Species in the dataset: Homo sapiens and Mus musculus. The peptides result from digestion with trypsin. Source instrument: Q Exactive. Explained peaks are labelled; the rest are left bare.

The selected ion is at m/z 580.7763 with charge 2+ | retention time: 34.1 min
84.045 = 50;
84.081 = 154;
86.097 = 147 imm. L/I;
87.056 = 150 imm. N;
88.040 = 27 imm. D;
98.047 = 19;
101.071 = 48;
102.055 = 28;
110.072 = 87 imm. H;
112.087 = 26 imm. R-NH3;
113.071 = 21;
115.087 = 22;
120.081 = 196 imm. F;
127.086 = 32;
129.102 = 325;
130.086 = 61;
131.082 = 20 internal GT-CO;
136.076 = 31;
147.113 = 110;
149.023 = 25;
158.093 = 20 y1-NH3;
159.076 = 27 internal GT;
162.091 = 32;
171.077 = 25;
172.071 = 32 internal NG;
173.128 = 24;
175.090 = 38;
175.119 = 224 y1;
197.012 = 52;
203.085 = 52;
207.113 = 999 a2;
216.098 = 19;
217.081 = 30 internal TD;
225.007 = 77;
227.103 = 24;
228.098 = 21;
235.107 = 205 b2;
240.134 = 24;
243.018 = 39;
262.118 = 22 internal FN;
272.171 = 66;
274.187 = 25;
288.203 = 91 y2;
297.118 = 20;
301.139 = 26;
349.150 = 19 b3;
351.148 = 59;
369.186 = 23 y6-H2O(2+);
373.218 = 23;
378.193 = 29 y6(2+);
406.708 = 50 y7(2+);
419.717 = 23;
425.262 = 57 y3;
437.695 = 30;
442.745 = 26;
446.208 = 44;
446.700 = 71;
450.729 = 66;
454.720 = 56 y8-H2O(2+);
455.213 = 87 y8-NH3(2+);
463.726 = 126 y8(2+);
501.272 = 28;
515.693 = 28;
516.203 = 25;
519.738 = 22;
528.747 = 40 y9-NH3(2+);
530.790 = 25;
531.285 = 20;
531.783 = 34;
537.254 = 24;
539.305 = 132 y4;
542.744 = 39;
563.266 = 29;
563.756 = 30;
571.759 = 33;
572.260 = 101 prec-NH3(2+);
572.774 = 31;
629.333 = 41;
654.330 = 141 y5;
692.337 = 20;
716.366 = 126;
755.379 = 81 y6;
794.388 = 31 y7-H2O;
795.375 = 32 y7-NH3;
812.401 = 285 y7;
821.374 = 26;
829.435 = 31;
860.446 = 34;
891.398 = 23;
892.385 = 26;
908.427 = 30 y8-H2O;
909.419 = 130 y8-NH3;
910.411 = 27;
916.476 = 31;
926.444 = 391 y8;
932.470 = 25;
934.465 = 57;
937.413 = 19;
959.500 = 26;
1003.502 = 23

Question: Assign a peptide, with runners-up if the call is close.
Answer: SFNGTDNHIR (confidence 99%)

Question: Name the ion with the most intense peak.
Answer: m/z 207.113 is labelled a2, which refers to the first 2 residues (SF), charge 1+, minus CO.

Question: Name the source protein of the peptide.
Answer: Protein FAM83B (FAM83B, Q5T0W9, Homo sapiens), residues 466 to 475 (shared; other genes: 1).

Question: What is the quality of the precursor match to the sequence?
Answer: Calculated m/z 580.7758 implies an error of +0.9 ppm.